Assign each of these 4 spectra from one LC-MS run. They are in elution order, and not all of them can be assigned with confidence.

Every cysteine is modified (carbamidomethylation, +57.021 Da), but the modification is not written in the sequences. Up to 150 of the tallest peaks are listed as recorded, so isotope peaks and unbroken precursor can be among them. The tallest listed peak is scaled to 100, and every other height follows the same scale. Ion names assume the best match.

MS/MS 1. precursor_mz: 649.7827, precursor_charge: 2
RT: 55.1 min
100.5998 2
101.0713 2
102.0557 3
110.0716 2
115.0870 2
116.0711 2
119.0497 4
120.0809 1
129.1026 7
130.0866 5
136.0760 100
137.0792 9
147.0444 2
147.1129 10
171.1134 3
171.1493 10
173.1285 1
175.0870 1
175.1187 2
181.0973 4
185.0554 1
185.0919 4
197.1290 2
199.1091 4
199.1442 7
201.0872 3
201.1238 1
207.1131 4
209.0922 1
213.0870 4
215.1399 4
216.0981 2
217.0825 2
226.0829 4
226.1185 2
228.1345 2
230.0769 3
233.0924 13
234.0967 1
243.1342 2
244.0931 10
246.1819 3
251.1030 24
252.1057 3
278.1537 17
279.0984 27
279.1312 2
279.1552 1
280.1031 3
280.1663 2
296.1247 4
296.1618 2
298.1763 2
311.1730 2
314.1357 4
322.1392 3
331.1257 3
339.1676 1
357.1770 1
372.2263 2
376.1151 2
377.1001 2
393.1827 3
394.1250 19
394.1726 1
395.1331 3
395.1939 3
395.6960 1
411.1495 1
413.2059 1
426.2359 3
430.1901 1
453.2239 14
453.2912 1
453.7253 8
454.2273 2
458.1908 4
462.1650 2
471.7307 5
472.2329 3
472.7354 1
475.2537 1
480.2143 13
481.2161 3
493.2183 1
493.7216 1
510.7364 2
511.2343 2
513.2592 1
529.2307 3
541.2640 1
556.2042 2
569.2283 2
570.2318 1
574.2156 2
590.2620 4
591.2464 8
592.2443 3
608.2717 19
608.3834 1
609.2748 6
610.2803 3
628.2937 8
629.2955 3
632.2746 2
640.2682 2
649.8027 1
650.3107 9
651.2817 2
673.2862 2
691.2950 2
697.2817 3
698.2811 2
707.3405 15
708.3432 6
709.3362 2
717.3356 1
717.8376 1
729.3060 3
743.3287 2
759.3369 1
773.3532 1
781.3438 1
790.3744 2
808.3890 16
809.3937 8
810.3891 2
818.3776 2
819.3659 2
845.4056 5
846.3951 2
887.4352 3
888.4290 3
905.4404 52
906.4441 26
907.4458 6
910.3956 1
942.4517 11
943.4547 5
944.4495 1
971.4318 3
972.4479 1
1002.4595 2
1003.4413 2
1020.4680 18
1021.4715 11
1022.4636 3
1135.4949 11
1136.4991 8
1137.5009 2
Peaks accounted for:
136.08	immonium Y
905.44	y_8
279.10	b_2
906.44	y_8 iso1
251.10	a_2
394.13	b_3
608.27	y_5
1020.47	y_9
278.15	y_2
808.39	y_7
707.34	y_6
453.22	y_8++
480.21	y_4
1021.47	y_9 iso1
1135.49	y_10
147.11	y_1
137.08	immonium Y iso1
591.25	y_5-NH3
1136.50	y_10 iso1
628.29	int. PTVQSD
453.73	y_8++ iso1
809.39	y_7 iso1
129.10	y_1-H2O
907.45	y_8 iso2
708.34	y_6 iso1
609.27	y_5 iso1
130.09	y_1-NH3
296.12	y_5-NH3++
314.14	int. DPT
199.11	int. PT
590.26	y_5-H2O
181.10	int. PT-H2O
185.09	int. DP-CO
213.09	int. DP
171.11	int. PT-CO
887.44	y_8-H2O
592.24	y_5-NH3 iso1
481.22	y_4 iso1
252.11	a_2 iso1
610.28	y_5 iso2
280.10	b_2 iso1
629.30	int. PTVQSD iso1
393.18	y_3
426.24	int. PTVQ
331.13	int. QSD
280.17	int. PTV-H2O
1137.50	y_10 iso2
790.37	y_7-H2O
510.74	y_9++
454.23	y_8++ iso2
376.12	b_3-H2O
1002.46	y_9-H2O
574.22	b_5-H2O
228.13	int. VQ
691.30	b_6
298.18	int. PTV
216.10	int. QS
1003.44	y_9-NH3
101.07	immonium Q
673.29	b_6-H2O
462.17	int. QSDM
511.23	y_9++ iso1
279.16	y_2 iso1
201.12	int. TV
413.21	int. DPTV
173.13	int. TV-CO
Peptide: YDDPTVQSDMK, probability 99%

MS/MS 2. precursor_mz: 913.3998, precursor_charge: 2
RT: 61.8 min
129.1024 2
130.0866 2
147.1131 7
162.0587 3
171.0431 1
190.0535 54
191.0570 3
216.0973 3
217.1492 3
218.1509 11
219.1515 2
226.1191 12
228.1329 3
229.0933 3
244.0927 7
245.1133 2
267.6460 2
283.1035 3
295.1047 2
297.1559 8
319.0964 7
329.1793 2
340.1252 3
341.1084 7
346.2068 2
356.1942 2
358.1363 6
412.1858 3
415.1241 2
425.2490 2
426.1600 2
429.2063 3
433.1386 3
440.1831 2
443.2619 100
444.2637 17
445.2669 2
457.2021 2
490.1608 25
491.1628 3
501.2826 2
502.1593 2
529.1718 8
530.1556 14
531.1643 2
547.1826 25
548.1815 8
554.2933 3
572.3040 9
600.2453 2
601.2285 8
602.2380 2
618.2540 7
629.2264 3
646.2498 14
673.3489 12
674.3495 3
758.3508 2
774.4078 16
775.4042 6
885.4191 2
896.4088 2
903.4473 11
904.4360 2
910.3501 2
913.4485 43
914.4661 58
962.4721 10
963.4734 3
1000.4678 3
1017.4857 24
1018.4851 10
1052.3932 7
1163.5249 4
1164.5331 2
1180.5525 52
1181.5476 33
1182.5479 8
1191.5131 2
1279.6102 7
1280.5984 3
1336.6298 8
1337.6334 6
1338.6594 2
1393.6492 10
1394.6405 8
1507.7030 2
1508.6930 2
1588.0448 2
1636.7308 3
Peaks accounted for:
443.26	y_4
190.05	b_1
1180.55	y_10
1181.55	y_10 iso1
490.16	b_4
547.18	b_5
1017.49	y_9
444.26	y_4 iso1
774.41	y_7
530.16	b_5-NH3
646.25	b_6
226.12	int. PQ
673.35	y_6
218.15	y_2
903.45	y_8
1018.49	y_9 iso1
1393.65	y_13
572.30	y_5
297.16	int. PQA
548.18	b_5 iso1
1394.64	y_13 iso1
529.17	b_5-H2O
1182.55	y_10 iso2
1336.63	y_12
244.09	int. EN
618.25	a_6
1279.61	y_11
1052.39	b_9
319.10	b_2
147.11	y_1
358.14	int. ENGG
1337.63	y_12 iso1
775.40	y_7 iso1
1163.52	y_10-NH3
629.23	b_6-NH3
433.14	b_3
216.10	int. EN-CO
674.35	y_6 iso1
1000.47	y_9-NH3
229.09	int. NGG
491.16	b_4 iso1
1636.73	y_15
191.06	b_1 iso1
162.06	a_1
554.29	y_5-H2O
1507.70	y_14
1164.53	y_10-NH3 iso1
129.10	y_1-H2O
415.12	b_3-H2O
346.21	y_3
329.18	y_3-NH3
425.25	y_4-H2O
885.42	y_8-H2O
445.27	y_4 iso2
130.09	y_1-NH3
426.16	b_4-CH4SO
Peptide: (+42.01)-M(+15.99)ENGGVYNETTEPQAK, probability 99%

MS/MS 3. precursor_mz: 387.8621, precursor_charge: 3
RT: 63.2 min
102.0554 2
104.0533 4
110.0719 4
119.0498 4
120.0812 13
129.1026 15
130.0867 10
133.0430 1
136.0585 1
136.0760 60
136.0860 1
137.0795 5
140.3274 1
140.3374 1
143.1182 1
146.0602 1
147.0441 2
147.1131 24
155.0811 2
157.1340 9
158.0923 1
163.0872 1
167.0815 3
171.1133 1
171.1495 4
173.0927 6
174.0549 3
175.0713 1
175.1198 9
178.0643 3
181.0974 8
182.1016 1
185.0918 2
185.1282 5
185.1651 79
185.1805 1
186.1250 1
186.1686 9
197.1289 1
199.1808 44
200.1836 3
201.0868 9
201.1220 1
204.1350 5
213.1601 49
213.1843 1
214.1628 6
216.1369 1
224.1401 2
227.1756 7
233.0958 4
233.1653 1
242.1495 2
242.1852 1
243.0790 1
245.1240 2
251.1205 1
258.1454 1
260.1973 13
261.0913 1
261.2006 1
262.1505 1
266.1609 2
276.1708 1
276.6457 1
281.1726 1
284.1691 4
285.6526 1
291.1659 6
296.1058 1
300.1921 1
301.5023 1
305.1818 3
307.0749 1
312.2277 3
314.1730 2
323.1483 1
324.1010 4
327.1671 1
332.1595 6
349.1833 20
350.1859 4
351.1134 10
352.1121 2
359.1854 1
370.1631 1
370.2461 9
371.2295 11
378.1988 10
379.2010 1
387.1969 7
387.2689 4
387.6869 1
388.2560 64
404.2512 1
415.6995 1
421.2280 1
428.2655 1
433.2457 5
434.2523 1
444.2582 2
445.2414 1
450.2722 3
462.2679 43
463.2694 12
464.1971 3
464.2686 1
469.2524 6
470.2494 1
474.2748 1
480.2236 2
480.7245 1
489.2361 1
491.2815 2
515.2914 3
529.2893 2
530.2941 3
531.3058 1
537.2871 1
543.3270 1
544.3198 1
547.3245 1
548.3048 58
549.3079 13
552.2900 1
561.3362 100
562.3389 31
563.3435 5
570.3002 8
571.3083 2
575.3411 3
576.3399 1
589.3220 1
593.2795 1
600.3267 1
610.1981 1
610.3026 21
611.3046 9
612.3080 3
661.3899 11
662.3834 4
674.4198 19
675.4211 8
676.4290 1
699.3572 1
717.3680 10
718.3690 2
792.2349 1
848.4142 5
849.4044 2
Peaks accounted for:
147.11	y_1
129.10	y_1-H2O
120.08	immonium F
130.09	y_1-NH3
717.37	y_6
157.13	a_2
570.30	y_5
469.25	y_4
848.41	y_7
185.13	b_2
104.05	immonium M
284.17	y_2
110.07	immonium H
102.06	immonium E
314.17	b_3
266.16	y_2-H2O
718.37	y_6 iso1
480.22	y_8-H2O++
571.31	y_5 iso1
699.36	y_6-H2O
552.29	y_5-H2O
415.70	y_7-H2O++
285.65	y_5++
489.24	y_8++
359.19	y_6++
276.65	y_5-H2O++
480.72	y_8-H2O++ iso1
Peptide: LAEMFTGQHK, probability 90%

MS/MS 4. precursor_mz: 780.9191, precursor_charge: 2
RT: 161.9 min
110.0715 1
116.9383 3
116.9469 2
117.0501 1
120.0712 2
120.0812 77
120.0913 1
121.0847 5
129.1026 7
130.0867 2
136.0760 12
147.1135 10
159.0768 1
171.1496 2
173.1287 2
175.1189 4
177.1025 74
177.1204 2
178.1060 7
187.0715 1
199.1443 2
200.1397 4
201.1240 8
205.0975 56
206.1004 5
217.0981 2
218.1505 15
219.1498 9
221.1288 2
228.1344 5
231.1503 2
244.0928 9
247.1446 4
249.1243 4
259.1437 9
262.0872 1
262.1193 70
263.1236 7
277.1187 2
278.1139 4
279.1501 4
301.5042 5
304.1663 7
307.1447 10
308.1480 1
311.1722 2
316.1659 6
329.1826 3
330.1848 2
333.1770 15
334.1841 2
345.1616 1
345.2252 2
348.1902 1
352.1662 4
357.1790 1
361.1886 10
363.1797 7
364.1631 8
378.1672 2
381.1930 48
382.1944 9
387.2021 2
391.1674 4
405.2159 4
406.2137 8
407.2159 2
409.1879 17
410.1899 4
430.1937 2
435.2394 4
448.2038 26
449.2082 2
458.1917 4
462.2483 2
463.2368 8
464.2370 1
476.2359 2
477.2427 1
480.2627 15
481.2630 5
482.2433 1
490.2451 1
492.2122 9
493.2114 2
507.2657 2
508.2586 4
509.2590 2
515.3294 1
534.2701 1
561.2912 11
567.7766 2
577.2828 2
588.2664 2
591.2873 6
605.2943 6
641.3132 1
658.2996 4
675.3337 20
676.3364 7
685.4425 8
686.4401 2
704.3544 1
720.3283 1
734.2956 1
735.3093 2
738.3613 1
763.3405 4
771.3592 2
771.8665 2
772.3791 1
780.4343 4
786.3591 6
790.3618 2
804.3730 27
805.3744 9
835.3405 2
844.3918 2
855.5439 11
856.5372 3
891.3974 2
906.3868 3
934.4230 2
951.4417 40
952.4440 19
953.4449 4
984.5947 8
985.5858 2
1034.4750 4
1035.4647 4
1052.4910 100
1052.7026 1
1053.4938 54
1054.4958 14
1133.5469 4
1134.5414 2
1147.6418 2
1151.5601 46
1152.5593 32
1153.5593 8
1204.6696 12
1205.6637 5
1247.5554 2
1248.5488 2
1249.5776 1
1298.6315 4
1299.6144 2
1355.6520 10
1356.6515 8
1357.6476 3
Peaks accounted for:
1204.67	y_12
136.08	immonium Y
855.54	y_9
244.09	b_3
685.44	y_7
984.59	y_10
1205.66	y_12 iso1
175.12	y_1
329.18	a_4
345.23	y_3
1147.64	y_11
686.44	y_7 iso1
187.07	b_2
357.18	b_4
515.33	y_5
159.08	a_2
Peptide: GEGLGYEGIGLGIGLR, probability 45%; alternatively GEGLGYEGLGLGIGLR, probability 45%
The I/L forms fit the peaks equally well.

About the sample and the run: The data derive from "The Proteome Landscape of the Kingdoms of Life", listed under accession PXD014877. Digestion of the proteins employed trypsin. Which instrument and fragmentation? Q Exactive and HCD.